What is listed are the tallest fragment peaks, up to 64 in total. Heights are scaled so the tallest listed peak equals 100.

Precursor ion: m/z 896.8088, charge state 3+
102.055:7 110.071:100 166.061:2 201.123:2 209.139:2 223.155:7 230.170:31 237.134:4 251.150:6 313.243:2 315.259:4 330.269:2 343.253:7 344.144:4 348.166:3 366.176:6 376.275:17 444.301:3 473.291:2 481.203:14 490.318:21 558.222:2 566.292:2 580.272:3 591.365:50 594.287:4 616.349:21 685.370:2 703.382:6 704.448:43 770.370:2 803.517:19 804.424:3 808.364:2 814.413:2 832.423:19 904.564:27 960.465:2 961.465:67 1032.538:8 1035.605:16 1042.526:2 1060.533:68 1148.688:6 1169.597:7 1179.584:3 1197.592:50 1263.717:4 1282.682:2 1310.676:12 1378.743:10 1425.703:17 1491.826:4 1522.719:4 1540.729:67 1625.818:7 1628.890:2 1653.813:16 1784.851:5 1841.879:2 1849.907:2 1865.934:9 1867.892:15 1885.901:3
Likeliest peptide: (+229.16)-LTGDSEEVHIDDLMTVITNK(+229.16) [99%]
Chemical formula: C110[13C]8H196N26[15N]2O40S
Calculated monoisotopic mass: 2687.4093 Da
Intensity explained: 96%
Bond coverage: 18 of 19
Taxon: Staphylococcus aureus
Assignments: 102.055 (imm. E) | 110.071 (imm. H) | 201.123 (TV internal) | 209.139 (VH-28 internal) | 223.155 (HI-28 internal) | 230.170 (whole tag) | 237.134 (VH internal) | 251.150 (HI internal) | 315.259 (a1) | 343.253 (b1) | 344.144 (IDD internal) | 348.166 (EVH-18 internal) | 366.176 (EVH internal) | 376.275 (y1) | 444.301 (b2) | 473.291 (y2-17) | 481.203 (HIDD internal) | 490.318 (y2) | 591.365 (y3) | 616.349 (b4) | 685.370 (b5-18) | 703.382 (b5) | 704.448 (y4) | 803.517 (y5) | 804.424 (a6) | 814.413 (b6-18) | 832.423 (b6) | 904.564 (y6) | 961.465 (b7) | 1032.538 (a8) | 1035.605 (y7) | 1042.526 (b8-18) | 1060.533 (b8) | 1148.688 (y8) | 1169.597 (a9) | 1179.584 (b9-18) | 1197.592 (b9) | 1263.717 (y9) | 1282.682 (a10) | 1310.676 (b10) | 1378.743 (y10) | 1425.703 (b11) | 1491.826 (y11) | 1522.719 (b12-18) | 1540.729 (b12) | 1625.818 (a13) | 1628.890 (y12) | 1653.813 (b13) | 1784.851 (b14) | 1867.892 (b15-18) | 1885.901 (b15)

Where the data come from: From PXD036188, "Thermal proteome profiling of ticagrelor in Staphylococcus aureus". The biological material was derived from Staphylococcus aureus. Two-dimensional thermal proteome profiling (temperature and ticagrelor concentration) was used to find proteins whose stability or abundance changes when Staphylococcus aureus lysate or live cells are exposed to the antiplatelet drug ticagrelor. This was part of a study of drug combinations in Gram-positive bacteria, where ticagrelor synergised with cationic antibiotics. Sample conditions: tmt mix: ticagrelor doses and temperatures (2D thermal proteome profiling). Cleaved with trypsin. For these measurements the instrument was Q Exactive.